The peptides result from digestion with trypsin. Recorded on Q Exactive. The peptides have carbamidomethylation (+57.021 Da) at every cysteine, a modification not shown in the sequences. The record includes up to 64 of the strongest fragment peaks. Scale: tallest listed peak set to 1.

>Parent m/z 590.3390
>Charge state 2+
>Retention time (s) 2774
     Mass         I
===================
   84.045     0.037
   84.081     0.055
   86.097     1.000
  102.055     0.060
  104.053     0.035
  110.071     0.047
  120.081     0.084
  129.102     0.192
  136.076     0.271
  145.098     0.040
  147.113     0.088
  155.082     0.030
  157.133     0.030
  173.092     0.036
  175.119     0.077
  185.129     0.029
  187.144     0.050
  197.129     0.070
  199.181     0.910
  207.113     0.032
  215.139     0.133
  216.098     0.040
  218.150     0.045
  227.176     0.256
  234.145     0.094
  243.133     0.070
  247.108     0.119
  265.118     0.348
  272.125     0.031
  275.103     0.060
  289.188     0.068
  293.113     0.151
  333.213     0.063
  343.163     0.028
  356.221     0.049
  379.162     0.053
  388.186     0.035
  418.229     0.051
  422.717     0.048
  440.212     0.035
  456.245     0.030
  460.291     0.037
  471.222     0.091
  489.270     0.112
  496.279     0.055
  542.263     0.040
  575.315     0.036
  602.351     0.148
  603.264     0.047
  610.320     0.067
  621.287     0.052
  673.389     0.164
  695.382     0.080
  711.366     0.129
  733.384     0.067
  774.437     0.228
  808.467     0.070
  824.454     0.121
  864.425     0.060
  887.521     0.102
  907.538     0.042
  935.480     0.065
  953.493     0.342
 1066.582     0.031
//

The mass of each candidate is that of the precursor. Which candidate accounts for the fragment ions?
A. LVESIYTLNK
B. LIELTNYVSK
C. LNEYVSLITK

The peptide is LIELTNYVSK (B). Matches (b and y ions) = 2 for A, 11 for B and 2 for C.

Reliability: probable
Marked peaks:
- 84.045: Imm-E-H2O
- 84.081: Imm-K-NH3
- 86.097: Imm-L/I
- 102.055: Imm-E
- 129.102: y1-H2O
- 136.076: Imm-Y
- 147.113: y1
- 187.144: int LT-CO
- 197.129: int LT-H2O
- 199.181: a2
- 215.139: int LT
- 216.098: int TN
- 227.176: b2
- 234.145: y2
- 243.133: int IE
- 333.213: y3
- 356.221: b3
- 379.162: int TNY
- 496.279: y4
- 610.320: y5
- 711.366: y6
- 824.454: y7
- 935.480: y8-H2O
- 953.493: y8
- 1066.582: y9
Likely co-fragmented peptide: VLRPGGDLVMSADALTR (3+), giving y1 175.119, y4 460.291, y5 575.315, b7 695.382, y7 733.384, b8 808.467, y8 864.425, b9 907.538